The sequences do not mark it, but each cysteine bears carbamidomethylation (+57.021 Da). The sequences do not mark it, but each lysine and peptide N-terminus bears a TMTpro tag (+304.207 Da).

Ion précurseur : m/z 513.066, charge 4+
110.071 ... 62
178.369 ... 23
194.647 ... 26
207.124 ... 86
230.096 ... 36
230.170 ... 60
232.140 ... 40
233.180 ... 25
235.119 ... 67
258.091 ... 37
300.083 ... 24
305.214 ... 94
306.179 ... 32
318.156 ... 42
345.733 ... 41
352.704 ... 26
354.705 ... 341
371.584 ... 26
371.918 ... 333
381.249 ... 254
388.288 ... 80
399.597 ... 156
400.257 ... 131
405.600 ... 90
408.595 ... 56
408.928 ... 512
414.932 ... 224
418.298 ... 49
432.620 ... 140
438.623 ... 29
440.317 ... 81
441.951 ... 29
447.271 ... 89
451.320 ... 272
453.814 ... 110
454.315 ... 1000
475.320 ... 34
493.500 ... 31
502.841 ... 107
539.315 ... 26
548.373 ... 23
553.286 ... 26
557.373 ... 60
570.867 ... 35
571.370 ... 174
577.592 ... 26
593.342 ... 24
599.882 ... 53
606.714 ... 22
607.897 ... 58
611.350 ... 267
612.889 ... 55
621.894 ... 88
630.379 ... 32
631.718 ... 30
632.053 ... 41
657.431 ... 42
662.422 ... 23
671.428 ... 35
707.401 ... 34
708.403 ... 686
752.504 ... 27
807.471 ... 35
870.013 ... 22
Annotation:
451.32: y1 +K
611.35: y2 +C
306.18: y2^2
708.40: y3 +P
354.71: y3^2
807.47: y4 +V
418.30: b1 +I
475.32: b2 +G
454.32: b3^2 +K
502.84: b4^2 +P
571.37: b5^2 +H
381.25: b5^3
621.89: b6^2 +T
414.93: b6^3
671.43: b7^2 +V
593.34: y2-H2O
612.89: b6-H2O^2
662.42: b7-H2O^2
207.12: internal-PH-CO
230.10: internal-PC-CO
235.12: internal-PH
258.09: internal-PC
110.07: immonium H
305.21: whole tag
Match: IGKPHTVPCK (99%)
Modifications: only the fixed ones | Chemical formula: C74[13C]21H160N18[15N]6O22S | Calculated mass: 2048.2386 Da | Bonds covered: 9 of 9 | Source protein: Small ribosomal subunit protein uS5 (Rps2, P25444) | Neutral mass: 2048.235 Da | Order not shown by the fragments: none

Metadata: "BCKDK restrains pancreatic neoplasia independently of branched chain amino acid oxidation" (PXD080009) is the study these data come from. Organism: Mus musculus. The sample: material: pancreas tissue; extract: phosphopeptide enrichment (Fe-NTA). Protein cleavage by trypsin. Mass spectrometer Orbitrap Fusion Lumos, fragmentation HCD.